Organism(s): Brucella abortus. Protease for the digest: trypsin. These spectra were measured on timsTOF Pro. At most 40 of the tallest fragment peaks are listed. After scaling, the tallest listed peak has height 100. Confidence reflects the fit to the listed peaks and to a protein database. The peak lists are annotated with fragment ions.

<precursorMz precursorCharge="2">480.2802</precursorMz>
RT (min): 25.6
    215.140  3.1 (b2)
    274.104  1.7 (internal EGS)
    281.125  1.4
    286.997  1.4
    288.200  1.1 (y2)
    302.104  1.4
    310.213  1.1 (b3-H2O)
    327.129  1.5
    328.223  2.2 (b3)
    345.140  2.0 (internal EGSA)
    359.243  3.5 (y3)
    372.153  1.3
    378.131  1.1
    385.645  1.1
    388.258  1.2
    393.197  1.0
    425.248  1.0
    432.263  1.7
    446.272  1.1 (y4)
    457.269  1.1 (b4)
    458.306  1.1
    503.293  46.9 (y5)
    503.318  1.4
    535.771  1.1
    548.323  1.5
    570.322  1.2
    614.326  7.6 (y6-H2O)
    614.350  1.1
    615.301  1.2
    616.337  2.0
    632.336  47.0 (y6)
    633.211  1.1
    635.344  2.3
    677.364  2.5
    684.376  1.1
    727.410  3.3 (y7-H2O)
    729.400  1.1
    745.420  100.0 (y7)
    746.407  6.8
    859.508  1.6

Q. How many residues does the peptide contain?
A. The peptide is 9 residues long.

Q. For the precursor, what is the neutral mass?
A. Applying (m/z − 1.00728) × 2 yields 958.546 Da.

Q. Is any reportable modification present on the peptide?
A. No reportable modification.

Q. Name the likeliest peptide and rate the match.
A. TLLEGSAIR - almost certain

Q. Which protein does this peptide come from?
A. Histidine ammonia-lyase (hutH, Q579E8), residues 258 to 266.

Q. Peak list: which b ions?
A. b2, b3 and b4.

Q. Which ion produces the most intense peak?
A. m/z 745.420: y7, the last 7 residues (LEGSAIR), charge 1+.